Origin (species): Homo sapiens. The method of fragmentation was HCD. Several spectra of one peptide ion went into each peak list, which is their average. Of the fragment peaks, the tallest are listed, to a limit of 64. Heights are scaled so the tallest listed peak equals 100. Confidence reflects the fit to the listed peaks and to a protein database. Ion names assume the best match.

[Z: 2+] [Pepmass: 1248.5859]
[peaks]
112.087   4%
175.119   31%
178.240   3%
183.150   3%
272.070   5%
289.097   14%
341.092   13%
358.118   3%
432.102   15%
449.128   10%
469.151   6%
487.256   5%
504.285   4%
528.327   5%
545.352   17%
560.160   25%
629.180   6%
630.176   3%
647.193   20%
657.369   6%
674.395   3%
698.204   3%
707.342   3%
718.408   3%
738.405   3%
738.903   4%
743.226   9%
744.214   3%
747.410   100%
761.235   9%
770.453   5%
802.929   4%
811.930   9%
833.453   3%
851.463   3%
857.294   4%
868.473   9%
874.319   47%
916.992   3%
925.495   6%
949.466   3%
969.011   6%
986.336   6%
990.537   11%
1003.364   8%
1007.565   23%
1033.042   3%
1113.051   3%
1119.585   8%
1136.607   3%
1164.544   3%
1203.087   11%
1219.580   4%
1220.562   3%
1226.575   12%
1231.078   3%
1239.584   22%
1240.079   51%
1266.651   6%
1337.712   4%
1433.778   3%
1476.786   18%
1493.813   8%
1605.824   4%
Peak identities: y1+ +R = 175.119 | y4+ +TLR = 545.352 | y5+ +E = 674.395 | y8+ +GYI = 1007.565 | y9+ +E = 1136.607 | y12+ +PLF = 1493.813 | y12++ = 747.410 | y13++ +E = 811.930 | y14++ +L = 868.473 | y15++ +N = 925.495 | y16++ +S = 969.011 | y17++ +Q = 1033.042 | y18++ +C(cam) = 1113.051 | b2+ +E(pyro)C(cam) = 272.070 | b3+ +C(cam) = 432.102 | b4+ +Q = 560.160 | b5+ +S = 647.193 | b6+ +N = 761.235 | b7+ +L = 874.319 | b8+ +E = 1003.364 | y4-NH3+ = 528.327 | y5-NH3+ = 657.369 | y6-NH3+ = 770.453 | y8-NH3+ = 990.537 | y9-NH3+ = 1119.585 | y10-NH3+ = 1266.651 | y12-NH3+ = 1476.786 | y12-H2O++ = 738.405 | y12-NH3++ = 738.903 | y13-NH3+ = 1605.824 | y13-H2O++ = 802.929 | b5-H2O+ = 629.180 | b6-H2O+ = 743.226 | b6-NH3+ = 744.214 | b7-NH3+ = 857.294 | b8-NH3+ = 986.336 | precursor-H2O++ = 1239.584 | precursor-NH3++ = 1240.079 | int(C(cam)Q) = 289.097 | int(C(cam)C(cam)Q) = 449.128 | int(EPLF) = 487.256 | int(PLFEGY) = 707.342 | imm. R-NH3 = 112.087 | b5-H2O+ isotope = 630.176
Top candidate: E(pyro)C(cam)C(cam)QSNLEPLFEGYIETLRR - confident, 99%
Modifications: cyclisation to pyroglutamate on E1, carbamidomethylation on C2 and carbamidomethylation on C3 | Monoisotopic mass: 2495.1573 Da | Explained intensity: 86% | Stretches of unproven order: E1-C2, P9-F11, G13-I15, T17-R19